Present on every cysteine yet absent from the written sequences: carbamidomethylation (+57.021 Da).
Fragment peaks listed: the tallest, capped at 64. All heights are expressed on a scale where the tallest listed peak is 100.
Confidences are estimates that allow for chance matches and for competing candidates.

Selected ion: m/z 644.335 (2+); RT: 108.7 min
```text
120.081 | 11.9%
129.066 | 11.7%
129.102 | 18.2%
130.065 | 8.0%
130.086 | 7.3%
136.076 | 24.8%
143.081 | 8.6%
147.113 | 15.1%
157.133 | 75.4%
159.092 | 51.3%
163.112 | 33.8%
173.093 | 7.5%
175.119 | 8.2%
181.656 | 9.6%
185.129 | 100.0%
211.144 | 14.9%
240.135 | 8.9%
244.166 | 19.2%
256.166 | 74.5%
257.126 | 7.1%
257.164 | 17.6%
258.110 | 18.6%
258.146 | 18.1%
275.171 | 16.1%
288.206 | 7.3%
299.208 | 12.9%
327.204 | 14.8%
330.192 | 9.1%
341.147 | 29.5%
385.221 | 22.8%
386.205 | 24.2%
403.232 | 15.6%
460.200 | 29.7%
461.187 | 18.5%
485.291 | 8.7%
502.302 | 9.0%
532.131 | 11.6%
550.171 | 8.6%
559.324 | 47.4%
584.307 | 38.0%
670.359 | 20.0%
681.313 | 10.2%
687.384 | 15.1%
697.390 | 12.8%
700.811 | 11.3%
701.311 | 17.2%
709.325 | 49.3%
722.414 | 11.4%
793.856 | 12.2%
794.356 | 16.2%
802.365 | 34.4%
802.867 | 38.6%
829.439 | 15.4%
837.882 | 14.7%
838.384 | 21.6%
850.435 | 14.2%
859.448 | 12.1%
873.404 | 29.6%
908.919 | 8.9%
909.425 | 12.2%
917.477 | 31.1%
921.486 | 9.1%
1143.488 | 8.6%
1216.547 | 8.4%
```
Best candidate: AGEIGYLPQDPK
Estimated confidence: 0.90
Modifications: none
Theoretical neutral mass: 1286.6507 Da
Intensity explained: 15%
Bonds covered: 7 of 11
From protein: Probable macrolide-transport ATP-binding protein ABC transporter (Rv1473, O53164)
Location: 63-74
Organism: Mycobacterium tuberculosis
Peak assignments:
b2: 129.066
y1-H2O: 129.102
y1-NH3: 130.086
immonium Y: 136.076
y1: 147.113
y2: 244.166
b3: 258.110
y5: 584.307
y6: 697.390
y8: 917.477

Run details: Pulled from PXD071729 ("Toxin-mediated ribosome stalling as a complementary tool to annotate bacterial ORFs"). Organism of origin: Mycobacterium tuberculosis H37Rv. Proteins were cut into peptides with trypsin. The spectra were recorded on Orbitrap Eclipse.